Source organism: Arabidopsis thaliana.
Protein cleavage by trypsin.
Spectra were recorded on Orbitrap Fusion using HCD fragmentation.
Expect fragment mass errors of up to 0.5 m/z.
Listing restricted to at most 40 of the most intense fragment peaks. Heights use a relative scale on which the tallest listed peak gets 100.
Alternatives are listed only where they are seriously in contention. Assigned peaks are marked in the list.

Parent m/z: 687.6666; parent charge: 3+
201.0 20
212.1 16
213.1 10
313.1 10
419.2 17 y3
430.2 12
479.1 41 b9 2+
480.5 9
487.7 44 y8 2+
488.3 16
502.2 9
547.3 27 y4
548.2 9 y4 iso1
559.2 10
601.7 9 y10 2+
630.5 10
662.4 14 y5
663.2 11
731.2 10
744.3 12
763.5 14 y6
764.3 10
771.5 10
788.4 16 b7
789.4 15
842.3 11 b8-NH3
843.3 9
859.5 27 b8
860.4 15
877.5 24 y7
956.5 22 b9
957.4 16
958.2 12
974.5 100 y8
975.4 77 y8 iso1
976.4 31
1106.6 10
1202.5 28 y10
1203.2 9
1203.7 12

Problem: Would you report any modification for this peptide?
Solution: No, nothing to report.

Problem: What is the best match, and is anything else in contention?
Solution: VLQEFNGAPMPNTDQPFR
Assignment confidence: 0.99